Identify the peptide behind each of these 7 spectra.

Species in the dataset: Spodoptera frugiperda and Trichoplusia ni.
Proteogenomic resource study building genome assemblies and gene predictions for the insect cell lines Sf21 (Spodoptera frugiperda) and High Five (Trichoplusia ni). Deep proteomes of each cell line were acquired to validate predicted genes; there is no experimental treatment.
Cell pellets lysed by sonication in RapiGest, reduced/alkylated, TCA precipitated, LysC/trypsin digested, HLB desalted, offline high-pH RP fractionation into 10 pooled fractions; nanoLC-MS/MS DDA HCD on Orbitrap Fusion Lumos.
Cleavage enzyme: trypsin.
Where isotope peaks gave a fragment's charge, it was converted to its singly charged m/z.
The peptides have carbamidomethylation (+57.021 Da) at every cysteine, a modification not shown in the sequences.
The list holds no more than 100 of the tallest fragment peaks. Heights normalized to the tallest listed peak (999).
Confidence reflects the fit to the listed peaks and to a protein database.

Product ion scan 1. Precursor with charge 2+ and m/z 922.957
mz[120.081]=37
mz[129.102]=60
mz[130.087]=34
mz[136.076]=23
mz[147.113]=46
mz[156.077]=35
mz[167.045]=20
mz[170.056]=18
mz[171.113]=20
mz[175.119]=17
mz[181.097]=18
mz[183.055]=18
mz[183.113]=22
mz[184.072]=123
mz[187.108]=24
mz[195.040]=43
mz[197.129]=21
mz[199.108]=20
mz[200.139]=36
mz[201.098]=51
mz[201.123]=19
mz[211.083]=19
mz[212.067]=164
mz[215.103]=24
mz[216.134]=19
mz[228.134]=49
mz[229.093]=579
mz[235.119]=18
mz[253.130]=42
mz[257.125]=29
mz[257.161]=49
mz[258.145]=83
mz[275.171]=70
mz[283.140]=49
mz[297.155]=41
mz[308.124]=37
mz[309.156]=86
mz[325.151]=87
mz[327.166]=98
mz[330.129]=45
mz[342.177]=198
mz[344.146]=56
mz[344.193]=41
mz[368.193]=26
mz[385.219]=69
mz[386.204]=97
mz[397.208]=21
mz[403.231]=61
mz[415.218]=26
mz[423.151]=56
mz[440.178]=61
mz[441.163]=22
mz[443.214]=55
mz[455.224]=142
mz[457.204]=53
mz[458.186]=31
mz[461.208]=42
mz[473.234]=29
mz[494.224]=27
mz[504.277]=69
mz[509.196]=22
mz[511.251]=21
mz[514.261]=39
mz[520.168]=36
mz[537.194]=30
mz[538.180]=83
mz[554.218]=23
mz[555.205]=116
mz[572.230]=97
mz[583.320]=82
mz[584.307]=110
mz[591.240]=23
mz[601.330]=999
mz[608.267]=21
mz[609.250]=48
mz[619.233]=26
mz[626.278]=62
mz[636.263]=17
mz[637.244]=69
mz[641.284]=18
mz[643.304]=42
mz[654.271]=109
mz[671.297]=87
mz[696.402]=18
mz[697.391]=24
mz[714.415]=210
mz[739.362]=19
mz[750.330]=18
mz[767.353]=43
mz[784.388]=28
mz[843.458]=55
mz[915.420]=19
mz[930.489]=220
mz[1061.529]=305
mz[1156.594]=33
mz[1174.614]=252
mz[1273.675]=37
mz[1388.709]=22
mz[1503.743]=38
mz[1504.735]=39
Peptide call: NNLDDVIMSELPTQQK
Confidence in the match: 99%
Modified residues: none
Formula: C77H129N21O29S
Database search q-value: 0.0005
Ion assignments: 147.113 (y1), 275.171 (y2), 403.231 (y3), 504.277 (y4), 601.330 (y5), 714.415 (y6), 843.458 (y7), 930.489 (y8), 1061.529 (y9), 1174.614 (y10), 1273.675 (y11), 1388.709 (y12), 1503.743 (y13), 229.093 (b2), 342.177 (b3), 457.204 (b4), 572.230 (b5), 671.297 (b6), 784.388 (b7), 915.420 (b8), 129.102 (y1-H2O), 130.087 (y1-NH3), 257.161 (y2-H2O), 258.145 (y2-NH3), 385.219 (y3-H2O), 386.204 (y3-NH3), 583.320 (y5-H2O), 584.307 (y5-NH3), 696.402 (y6-H2O), 697.391 (y6-NH3), 1156.594 (y10-H2O), 211.083 (b2-H2O), 212.067 (b2-NH3), 325.151 (b3-NH3), 440.178 (b4-NH3), 554.218 (b5-H2O), 555.205 (b5-NH3), 654.271 (b6-NH3), 767.353 (b7-NH3), 201.098 (a2), 643.304 (a6), 171.113 (int. PT-CO), 181.097 (int. PT-H2O), 187.108 (int. DV-CO), 199.108 (int. PT), 200.139 (int. NL-CO), 215.103 (int. DV), 228.134 (int. NL), 257.125 (int. QQ), 309.156 (int. PTQ-H2O), 327.166 (int. PTQ), 330.129 (int. DDV), 344.146 (int. LDD), 443.214 (int. LDDV), 455.224 (int. PTQQ), 458.186 (int. NLDD), 461.208 (int. IMSE), 1504.735 (y13+i)

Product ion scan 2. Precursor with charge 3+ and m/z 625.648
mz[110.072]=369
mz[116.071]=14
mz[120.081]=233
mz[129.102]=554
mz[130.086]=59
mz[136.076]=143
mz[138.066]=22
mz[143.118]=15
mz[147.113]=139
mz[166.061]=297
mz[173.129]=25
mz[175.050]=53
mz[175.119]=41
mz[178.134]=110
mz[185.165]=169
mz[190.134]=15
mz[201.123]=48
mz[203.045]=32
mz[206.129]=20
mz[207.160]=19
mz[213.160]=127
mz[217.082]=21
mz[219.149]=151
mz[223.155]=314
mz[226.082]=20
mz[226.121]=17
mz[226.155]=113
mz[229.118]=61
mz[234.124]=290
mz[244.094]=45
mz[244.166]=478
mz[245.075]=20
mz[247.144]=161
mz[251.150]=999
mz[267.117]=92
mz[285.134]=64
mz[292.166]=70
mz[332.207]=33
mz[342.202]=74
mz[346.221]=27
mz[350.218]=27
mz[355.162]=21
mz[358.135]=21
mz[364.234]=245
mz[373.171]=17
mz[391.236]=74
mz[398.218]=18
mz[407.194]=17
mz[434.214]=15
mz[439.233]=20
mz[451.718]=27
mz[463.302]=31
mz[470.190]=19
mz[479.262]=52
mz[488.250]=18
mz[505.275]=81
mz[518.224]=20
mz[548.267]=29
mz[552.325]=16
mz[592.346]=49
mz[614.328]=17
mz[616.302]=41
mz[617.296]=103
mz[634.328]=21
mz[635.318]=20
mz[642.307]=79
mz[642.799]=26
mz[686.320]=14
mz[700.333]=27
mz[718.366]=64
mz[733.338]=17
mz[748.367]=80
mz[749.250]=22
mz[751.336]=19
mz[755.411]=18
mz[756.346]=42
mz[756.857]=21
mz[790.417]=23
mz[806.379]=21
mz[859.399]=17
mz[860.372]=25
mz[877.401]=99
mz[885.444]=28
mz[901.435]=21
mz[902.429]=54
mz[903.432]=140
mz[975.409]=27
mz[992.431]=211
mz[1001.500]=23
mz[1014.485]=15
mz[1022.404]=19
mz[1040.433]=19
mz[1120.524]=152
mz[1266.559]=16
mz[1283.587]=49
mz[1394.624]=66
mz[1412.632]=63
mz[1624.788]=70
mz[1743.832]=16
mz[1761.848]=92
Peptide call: LHLVEYKDENENFPK
Confidence in the match: 99%
Modified residues: none
Formula: C85H127N21O27
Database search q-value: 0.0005
Ion assignments: 147.113 (y1), 244.166 (y2), 391.236 (y3), 505.275 (y4), 634.328 (y5), 748.367 (y6), 877.401 (y7), 992.431 (y8), 1120.524 (y9), 1283.587 (y10), 642.307 (y10(2+)), 1412.632 (y11), 756.346 (y12(2+)), 1624.788 (y13), 1761.848 (y14), 251.150 (b2), 364.234 (b3), 463.302 (b4), 592.346 (b5), 755.411 (b6), 129.102 (y1-H2O), 130.086 (y1-NH3), 226.155 (y2-H2O), 488.250 (y4-NH3), 616.302 (y5-H2O), 617.296 (y5-NH3), 859.399 (y7-H2O), 860.372 (y7-NH3), 975.409 (y8-NH3), 1266.559 (y10-NH3), 1394.624 (y11-H2O), 1743.832 (y14-H2O), 346.221 (b3-H2O), 223.155 (a2), 185.165 (int. LV-CO), 201.123 (int. VE-CO), 213.160 (int. LV), 217.082 (int. DE-CO), 226.082 (int. EN-H2O), 229.118 (int. VE), 244.094 (int. EN), 245.075 (int. DE), 292.166 (int. YK), 342.202 (int. LVE), 350.218 (int. HLV), 355.162 (int. KDE-H2O), 358.135 (int. NEN), 373.171 (int. KDE), 407.194 (int. YKD), 479.262 (int. HLVE), 110.072 (immonium H), 120.081 (immonium F), 136.076 (immonium Y)

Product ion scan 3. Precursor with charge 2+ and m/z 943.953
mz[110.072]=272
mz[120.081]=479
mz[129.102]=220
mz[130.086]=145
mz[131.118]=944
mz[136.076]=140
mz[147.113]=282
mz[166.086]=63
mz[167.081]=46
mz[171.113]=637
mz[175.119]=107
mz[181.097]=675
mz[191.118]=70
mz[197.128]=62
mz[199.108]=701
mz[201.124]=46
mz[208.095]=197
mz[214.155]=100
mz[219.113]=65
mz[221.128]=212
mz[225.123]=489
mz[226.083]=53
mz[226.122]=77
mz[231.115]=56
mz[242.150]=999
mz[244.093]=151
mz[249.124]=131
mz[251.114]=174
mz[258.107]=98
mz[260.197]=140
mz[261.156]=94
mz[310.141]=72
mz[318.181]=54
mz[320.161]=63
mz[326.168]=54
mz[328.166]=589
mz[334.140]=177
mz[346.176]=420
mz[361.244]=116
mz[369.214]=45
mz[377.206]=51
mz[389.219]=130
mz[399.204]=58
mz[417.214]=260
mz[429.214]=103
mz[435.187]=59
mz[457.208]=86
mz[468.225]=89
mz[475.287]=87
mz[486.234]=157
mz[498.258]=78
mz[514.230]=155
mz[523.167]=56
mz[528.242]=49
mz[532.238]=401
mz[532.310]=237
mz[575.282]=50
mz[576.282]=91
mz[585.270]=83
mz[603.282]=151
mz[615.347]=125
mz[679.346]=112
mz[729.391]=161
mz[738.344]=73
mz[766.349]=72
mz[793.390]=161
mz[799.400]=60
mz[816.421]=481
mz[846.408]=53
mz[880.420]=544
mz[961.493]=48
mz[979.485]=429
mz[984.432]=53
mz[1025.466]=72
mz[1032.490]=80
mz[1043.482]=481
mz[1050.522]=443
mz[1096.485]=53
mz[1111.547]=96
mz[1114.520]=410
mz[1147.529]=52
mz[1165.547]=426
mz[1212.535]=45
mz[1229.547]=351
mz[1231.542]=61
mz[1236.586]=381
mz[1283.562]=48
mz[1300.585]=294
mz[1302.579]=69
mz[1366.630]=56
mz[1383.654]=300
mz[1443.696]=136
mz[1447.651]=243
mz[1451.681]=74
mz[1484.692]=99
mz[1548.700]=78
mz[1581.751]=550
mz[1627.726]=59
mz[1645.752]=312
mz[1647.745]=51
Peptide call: IQPTFADAYSNM[+15.9949]GNTLK
Confidence in the match: 99%
Modified residues: oxidation on M12
Formula: C82H127N21O28S
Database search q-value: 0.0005
Ion assignments: 147.113 (y1), 260.197 (y2), 361.244 (y3), 475.287 (y4), 532.310 (y5), 679.346 (y6), 793.390 (y7), 880.420 (y8), 1043.482 (y9), 1114.520 (y10), 1229.547 (y11), 1300.585 (y12), 1447.651 (y13), 1548.700 (y14), 1645.752 (y15), 242.150 (b2), 129.102 (y1-H2O), 130.086 (y1-NH3), 615.347 (y6-CH4SO), 729.391 (y7-CH4SO), 816.421 (y8-CH4SO), 979.485 (y9-CH4SO), 1025.466 (y9-H2O), 1050.522 (y10-CH4SO), 1165.547 (y11-CH4SO), 1236.586 (y12-CH4SO), 1283.562 (y12-NH3), 1383.654 (y13-CH4SO), 1581.751 (y15-CH4SO), 225.123 (b2-NH3), 214.155 (a2), 258.107 (int. ADA), 320.161 (int. TFA), 328.166 (int. PTF-H2O), 334.140 (int. FAD), 346.176 (int. PTF), 417.214 (int. PTFA), 435.187 (int. TFAD), 532.238 (int. PTFAD), 603.282 (int. PTFADA), 120.081 (immonium F), 136.076 (immonium Y)

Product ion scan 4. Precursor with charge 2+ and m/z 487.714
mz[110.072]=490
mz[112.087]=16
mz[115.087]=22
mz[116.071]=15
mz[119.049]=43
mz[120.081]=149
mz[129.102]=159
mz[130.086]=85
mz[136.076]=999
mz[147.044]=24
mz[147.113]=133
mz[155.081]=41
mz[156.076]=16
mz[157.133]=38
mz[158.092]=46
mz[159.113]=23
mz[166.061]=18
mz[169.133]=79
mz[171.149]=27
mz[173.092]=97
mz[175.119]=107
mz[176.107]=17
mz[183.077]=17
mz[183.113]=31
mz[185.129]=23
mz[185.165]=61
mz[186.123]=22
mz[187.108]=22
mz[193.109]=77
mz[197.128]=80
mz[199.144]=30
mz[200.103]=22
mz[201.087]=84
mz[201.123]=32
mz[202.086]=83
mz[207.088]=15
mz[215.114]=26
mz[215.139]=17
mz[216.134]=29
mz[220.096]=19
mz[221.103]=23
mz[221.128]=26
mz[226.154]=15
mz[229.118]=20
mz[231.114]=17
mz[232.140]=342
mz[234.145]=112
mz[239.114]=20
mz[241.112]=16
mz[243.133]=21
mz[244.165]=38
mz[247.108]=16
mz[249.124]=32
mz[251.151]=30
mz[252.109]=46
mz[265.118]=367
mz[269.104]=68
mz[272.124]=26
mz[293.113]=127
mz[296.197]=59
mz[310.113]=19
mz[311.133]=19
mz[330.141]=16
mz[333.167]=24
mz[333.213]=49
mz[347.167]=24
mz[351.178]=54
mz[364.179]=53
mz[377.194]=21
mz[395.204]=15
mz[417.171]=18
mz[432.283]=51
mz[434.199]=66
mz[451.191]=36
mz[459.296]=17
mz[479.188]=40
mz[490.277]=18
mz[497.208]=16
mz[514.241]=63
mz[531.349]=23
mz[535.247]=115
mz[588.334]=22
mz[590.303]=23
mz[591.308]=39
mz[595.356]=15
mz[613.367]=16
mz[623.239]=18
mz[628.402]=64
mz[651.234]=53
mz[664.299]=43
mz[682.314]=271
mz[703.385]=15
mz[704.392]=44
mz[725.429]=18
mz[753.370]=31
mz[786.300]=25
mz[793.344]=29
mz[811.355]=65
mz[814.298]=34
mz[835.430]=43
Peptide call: YEFTSDGR
Confidence in the match: 99%
Modified residues: none
Formula: C42H59N11O16
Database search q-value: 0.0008
Ion assignments: 175.119 (y1), 232.140 (y2), 347.167 (y3), 434.199 (y4), 535.247 (y5), 682.314 (y6), 811.355 (y7), 293.113 (b2), 158.092 (y1-NH3), 215.114 (y2-NH3), 330.141 (y3-NH3), 417.171 (y4-NH3), 664.299 (y6-H2O), 793.344 (y7-H2O), 265.118 (a2), 221.128 (int. FT-CO), 231.114 (int. FT-H2O), 249.124 (int. FT), 112.087 (immonium R-NH3), 120.081 (immonium F), 136.076 (immonium Y)

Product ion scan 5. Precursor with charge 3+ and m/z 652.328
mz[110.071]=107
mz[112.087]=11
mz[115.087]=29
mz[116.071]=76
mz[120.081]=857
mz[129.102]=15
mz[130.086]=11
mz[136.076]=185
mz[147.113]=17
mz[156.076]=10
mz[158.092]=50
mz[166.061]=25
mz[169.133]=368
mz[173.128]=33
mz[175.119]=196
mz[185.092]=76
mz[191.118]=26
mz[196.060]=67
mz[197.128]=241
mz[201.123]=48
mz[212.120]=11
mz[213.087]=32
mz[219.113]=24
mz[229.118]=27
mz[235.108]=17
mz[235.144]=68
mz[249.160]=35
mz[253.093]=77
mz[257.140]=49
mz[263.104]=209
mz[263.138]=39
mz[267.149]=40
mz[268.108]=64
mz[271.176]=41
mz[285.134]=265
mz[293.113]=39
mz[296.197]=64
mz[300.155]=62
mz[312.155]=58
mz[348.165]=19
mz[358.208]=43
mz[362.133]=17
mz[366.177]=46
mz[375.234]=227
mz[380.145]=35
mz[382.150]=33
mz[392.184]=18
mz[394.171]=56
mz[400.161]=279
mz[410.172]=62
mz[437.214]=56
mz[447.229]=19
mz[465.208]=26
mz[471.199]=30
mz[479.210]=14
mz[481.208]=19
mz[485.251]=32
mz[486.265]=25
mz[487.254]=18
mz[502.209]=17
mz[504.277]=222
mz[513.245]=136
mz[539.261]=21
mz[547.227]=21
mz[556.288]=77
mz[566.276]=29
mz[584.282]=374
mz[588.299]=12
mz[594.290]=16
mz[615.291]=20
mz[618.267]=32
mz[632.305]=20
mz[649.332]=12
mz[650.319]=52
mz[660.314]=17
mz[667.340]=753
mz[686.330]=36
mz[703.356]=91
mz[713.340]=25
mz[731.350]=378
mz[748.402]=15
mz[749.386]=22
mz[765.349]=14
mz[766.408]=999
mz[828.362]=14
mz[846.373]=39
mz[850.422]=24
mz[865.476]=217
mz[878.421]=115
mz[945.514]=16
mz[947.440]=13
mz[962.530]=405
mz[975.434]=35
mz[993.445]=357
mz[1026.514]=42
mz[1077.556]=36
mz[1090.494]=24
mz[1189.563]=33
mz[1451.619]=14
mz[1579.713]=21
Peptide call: FHDLAFFDPVVYESLR
Confidence in the match: 99%
Modified residues: none
Formula: C94H131N21O25
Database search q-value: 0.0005
Ion assignments: 175.119 (y1), 375.234 (y3), 504.277 (y4), 667.340 (y5), 766.408 (y6), 865.476 (y7), 962.530 (y8), 1077.556 (y9), 285.134 (b2), 400.161 (b3), 513.245 (b4), 584.282 (b5), 731.350 (b6), 366.177 (b6(2+)), 878.421 (b7), 993.445 (b8), 1090.494 (b9), 1189.563 (b10), 158.092 (y1-NH3), 271.176 (y2-NH3), 358.208 (y3-NH3), 486.265 (y4-H2O), 487.254 (y4-NH3), 649.332 (y5-H2O), 650.319 (y5-NH3), 748.402 (y6-H2O), 749.386 (y6-NH3), 382.150 (b3-H2O), 566.276 (b5-H2O), 713.340 (b6-H2O), 975.434 (b8-H2O), 257.140 (a2), 485.251 (a4), 556.288 (a5), 703.356 (a6), 850.422 (a7), 169.133 (int. PV-CO), 173.128 (int. SL-CO), 185.092 (int. DP-CO), 191.118 (int. AF-CO), 197.128 (int. PV), 201.123 (int. SL), 213.087 (int. DP), 219.113 (int. AF), 229.118 (int. DL), 235.108 (int. FD-CO), 235.144 (int. VY-CO), 253.093 (int. HD), 263.104 (int. FD), 263.138 (int. VY), 293.113 (int. YE), 296.197 (int. PVV), 300.155 (int. DLA), 312.155 (int. DPV), 362.133 (int. YES-H2O), 380.145 (int. YES), 392.184 (int. VYE), 410.172 (int. FFD), 437.214 (int. HDLA), 479.210 (int. VYES), 481.208 (int. AFFD), 588.299 (int. PVVYE), 110.071 (immonium H), 112.087 (immonium R-NH3), 120.081 (immonium F), 136.076 (immonium Y)

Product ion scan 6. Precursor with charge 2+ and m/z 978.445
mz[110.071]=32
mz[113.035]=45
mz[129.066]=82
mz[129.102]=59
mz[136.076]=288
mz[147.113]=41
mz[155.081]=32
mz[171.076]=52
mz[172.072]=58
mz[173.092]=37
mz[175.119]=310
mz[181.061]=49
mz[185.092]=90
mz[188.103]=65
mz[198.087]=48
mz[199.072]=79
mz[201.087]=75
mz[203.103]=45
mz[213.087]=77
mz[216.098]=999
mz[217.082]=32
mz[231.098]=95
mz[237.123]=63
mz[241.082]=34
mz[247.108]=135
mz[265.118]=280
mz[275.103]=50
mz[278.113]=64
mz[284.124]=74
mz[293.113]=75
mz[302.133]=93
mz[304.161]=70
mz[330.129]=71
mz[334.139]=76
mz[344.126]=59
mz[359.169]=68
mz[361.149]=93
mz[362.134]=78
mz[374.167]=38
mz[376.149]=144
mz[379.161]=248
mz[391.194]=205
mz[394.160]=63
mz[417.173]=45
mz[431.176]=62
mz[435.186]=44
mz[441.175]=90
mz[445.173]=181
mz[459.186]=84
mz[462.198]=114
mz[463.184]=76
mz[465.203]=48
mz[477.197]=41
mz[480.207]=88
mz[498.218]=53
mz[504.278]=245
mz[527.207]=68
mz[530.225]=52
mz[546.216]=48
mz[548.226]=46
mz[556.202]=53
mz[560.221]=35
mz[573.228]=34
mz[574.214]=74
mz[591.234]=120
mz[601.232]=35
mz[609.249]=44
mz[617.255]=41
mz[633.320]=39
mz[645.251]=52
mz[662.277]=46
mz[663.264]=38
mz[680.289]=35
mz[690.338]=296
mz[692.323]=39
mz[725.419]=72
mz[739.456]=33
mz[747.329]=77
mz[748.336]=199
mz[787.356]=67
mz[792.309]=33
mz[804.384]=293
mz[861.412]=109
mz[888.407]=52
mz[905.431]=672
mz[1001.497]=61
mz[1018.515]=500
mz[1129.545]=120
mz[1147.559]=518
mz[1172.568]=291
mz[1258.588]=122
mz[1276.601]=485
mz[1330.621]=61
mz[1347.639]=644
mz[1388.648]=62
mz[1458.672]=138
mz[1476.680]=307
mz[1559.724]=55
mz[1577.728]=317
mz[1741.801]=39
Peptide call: TNYTEAEELTNGELSER
Confidence in the match: 99%
Modified residues: none
Formula: C80H126N22O35
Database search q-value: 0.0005
Ion assignments: 175.119 (y1), 304.161 (y2), 391.194 (y3), 504.278 (y4), 633.320 (y5), 690.338 (y6), 804.384 (y7), 905.431 (y8), 1018.515 (y9), 1147.559 (y10), 1276.601 (y11), 1347.639 (y12), 1476.680 (y13), 1577.728 (y14), 216.098 (b2), 379.161 (b3), 480.207 (b4), 609.249 (b5), 680.289 (b6), 374.167 (y3-NH3), 787.356 (y7-NH3), 888.407 (y8-NH3), 1001.497 (y9-NH3), 1129.545 (y10-H2O), 1258.588 (y11-H2O), 1330.621 (y12-NH3), 1458.672 (y13-H2O), 1559.724 (y14-H2O), 198.087 (b2-H2O), 199.072 (b2-NH3), 361.149 (b3-H2O), 362.134 (b3-NH3), 462.198 (b4-H2O), 463.184 (b4-NH3), 591.234 (b5-H2O), 662.277 (b6-H2O), 663.264 (b6-NH3), 792.309 (b7-NH3), 188.103 (a2), 172.072 (int. NG), 173.092 (int. EA-CO), 201.087 (int. EA), 203.103 (int. TE-CO), 213.087 (int. TE-H2O), 217.082 (int. SE), 231.098 (int. TE), 237.123 (int. YT-CO), 247.108 (int. YT-H2O), 265.118 (int. YT), 278.113 (int. NY), 284.124 (int. TEA-H2O), 302.133 (int. TEA), 330.129 (int. EAE), 376.149 (int. YTE-H2O), 394.160 (int. YTE), 431.176 (int. TEAE), 136.076 (immonium Y)

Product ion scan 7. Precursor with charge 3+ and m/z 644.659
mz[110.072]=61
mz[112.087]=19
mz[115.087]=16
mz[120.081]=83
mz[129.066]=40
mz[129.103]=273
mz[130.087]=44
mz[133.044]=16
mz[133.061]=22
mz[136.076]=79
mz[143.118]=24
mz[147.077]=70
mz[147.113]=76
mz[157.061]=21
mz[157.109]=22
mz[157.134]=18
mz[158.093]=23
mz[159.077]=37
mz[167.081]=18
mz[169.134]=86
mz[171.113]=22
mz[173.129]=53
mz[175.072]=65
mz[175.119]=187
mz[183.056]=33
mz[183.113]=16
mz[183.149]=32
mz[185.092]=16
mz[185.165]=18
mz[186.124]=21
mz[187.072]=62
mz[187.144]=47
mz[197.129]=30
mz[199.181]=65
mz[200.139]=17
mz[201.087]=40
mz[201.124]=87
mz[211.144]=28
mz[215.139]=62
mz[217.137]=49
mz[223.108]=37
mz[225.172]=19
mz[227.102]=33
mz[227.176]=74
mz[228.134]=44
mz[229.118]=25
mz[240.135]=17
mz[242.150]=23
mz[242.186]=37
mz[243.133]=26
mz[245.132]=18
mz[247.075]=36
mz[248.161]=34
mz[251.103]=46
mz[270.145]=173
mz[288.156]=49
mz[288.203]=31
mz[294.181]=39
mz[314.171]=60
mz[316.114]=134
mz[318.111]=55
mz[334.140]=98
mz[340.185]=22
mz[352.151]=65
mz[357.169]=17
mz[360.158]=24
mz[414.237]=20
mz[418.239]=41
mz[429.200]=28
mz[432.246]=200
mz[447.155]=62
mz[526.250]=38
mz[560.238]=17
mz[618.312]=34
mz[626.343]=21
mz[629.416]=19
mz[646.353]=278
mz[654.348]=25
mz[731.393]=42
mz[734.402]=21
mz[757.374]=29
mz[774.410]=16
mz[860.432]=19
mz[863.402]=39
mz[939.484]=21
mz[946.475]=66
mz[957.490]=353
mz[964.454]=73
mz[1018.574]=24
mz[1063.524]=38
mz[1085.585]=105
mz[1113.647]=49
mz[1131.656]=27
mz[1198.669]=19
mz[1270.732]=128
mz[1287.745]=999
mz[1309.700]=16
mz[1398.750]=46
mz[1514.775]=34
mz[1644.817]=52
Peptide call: SSLMDAEIKPEIGEPSTK
Confidence in the match: 99%
Modified residues: none
Formula: C82H138N20O31S
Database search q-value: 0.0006
Ion assignments: 147.113 (y1), 248.161 (y2), 432.246 (y4), 618.312 (y6), 731.393 (y7), 860.432 (y8), 957.490 (y9), 1085.585 (y10), 1198.669 (y11), 1398.750 (y13), 1644.817 (y15), 175.072 (b2), 288.156 (b3), 129.103 (y1-H2O), 130.087 (y1-NH3), 414.237 (y4-H2O), 939.484 (y9-H2O), 1309.700 (y12-H2O), 157.061 (b2-H2O), 270.145 (b3-H2O), 147.077 (a2), 314.171 (int. AEI), 316.114 (int. DAE), 318.111 (int. MDA), 340.185 (int. PEI), 360.158 (int. LMD), 429.200 (int. DAEI), 447.155 (int. MDAE), 526.250 (int. PEIGE)